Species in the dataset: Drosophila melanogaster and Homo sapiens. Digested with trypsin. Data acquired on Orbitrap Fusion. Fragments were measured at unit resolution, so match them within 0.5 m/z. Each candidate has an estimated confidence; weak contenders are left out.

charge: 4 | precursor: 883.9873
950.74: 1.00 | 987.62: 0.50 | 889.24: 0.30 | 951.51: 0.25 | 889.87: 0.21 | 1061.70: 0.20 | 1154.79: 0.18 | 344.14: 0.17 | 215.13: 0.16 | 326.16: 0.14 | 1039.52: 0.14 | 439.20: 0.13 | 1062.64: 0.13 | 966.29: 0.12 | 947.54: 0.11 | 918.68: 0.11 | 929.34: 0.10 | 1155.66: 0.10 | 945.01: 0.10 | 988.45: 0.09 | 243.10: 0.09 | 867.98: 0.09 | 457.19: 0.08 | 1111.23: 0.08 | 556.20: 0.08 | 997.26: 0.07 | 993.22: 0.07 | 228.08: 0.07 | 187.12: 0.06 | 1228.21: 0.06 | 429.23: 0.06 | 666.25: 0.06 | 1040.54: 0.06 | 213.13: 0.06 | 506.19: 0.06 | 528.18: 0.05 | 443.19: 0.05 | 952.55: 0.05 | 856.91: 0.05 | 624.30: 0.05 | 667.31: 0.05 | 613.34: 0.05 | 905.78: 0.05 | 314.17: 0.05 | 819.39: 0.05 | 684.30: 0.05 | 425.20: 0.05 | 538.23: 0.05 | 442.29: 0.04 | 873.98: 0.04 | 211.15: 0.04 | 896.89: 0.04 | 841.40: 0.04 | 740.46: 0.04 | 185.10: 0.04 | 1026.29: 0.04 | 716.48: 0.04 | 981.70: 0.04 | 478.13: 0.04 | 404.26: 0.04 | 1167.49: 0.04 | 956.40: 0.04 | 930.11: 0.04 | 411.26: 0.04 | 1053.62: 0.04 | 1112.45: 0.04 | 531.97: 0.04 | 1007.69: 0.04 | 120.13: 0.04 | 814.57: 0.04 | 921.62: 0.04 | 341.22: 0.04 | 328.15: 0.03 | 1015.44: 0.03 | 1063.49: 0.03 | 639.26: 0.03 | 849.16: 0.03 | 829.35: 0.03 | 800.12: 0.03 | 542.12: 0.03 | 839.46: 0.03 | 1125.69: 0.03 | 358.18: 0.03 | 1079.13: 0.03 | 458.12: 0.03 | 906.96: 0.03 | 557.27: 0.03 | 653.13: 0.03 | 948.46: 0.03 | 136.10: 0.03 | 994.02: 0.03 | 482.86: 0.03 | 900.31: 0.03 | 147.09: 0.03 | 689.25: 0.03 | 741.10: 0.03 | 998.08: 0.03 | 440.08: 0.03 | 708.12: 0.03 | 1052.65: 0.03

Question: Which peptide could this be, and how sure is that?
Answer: LETLVQPSPLM(+15.99)SVEVFQQHWKPLLAAAVSGLK, probability 99%

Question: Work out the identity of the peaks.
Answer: 147.09 = y1 | 215.13 = a2 | 243.10 = b2 or y2-NH3 | 326.16 = b3-H2O | 344.14 = b3 | 404.26 = y4 | 439.20 = b4-H2O | 440.08 = b4-H2O isotope | 457.19 = b4 | 458.12 = b4 isotope | 538.23 = b5-H2O | 556.20 = b5 | 666.25 = b6-H2O | 684.30 = b6 | 829.35 = y9 | 873.98 = y16++ | 889.24 = y24+++ | 947.54 = y17++ | 950.74 = y26+++ | 1039.52 = y11 | 1040.54 = y11 isotope | 1061.70 = y19++ | 1154.79 = y21++ | 1228.21 = y22++

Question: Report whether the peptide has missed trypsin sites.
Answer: None.

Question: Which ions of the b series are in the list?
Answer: b3, b4, b5 and b6.

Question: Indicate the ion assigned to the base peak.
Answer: m/z 950.74, ion y26+++, the last 26 residues (PSPLMSVEVFQQHWKPLLAAAVSGLK), charge 3+.